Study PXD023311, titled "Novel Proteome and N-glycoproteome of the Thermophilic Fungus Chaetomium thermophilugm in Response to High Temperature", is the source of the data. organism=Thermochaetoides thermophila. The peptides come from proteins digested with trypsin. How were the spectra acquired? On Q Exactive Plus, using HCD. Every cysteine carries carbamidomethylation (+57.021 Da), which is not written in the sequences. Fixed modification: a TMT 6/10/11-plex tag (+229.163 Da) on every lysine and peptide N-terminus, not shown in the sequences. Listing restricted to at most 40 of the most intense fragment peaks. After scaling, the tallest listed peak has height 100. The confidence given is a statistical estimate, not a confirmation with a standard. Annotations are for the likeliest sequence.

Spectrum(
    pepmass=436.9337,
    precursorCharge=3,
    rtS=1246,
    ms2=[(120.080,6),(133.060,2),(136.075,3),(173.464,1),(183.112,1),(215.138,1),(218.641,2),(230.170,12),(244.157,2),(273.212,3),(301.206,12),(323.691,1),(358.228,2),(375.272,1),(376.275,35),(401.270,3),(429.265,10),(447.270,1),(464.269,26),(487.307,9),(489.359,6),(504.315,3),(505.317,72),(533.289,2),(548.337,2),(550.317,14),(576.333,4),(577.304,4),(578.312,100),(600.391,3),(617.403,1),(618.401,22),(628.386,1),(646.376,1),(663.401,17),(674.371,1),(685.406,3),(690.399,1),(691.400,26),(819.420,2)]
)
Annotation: 376.275 (y(1)), 505.317 (y(2)), 618.401 (y(3)), 301.206 (b(1)), 464.269 (b(2)), 578.312 (b(3)), 691.400 (b(4)), 487.307 (y(2)-H2O), 244.157 (y(2)-H2O++), 600.391 (y(3)-H2O), 674.371 (b(4)-NH3), 273.212 (a(1)), 550.317 (a(3)), 663.401 (a(4)), 136.075 (immonium Y), 230.170 (intact tag)
Match: AYNIIEK - 99%
PTMs: only the fixed ones
Explained intensity: 85%
Bonds covered: 6 of 6
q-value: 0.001
Source protein: Importin subunit alpha (CTHT_0052900, G0SDT2)
Precursor neutral mass: 1307.779 Da
Stretches of unproven order: none